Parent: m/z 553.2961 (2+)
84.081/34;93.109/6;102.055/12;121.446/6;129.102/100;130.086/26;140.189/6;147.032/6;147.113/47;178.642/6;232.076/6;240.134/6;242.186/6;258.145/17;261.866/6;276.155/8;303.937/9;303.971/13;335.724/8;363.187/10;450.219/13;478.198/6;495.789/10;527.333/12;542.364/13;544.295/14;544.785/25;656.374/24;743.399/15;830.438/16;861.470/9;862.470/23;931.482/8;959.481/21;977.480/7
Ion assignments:
- y1 +K, 147.113
- y3 +N(+0.98)T, 363.187
- y4 +S, 450.219
- y8, 977.480
- b2 +KI, 242.186
- b4 +RE, 527.333
- b5 +E, 656.374
- b6 +S, 743.399
- b8 +N(+0.98)T, 959.481
- y1-H2O, 129.102
- y1-NH3, 130.086
- a8, 931.482
- prec-H2O^2+, 544.295
- prec-NH3^2+, 544.785
- imm. K-NH3, 84.081
- imm. E, 102.055
Assignment: KIREESN(+0.98)TK [0.60]; alternatively RATVVESSEK [0.25]
Different peptides fit this precursor.

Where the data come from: The biological source of the sample is Mus musculus. Proteins were cut into peptides with trypsin. Peptides were fragmented with HCD and the spectra were recorded on Q Exactive HF.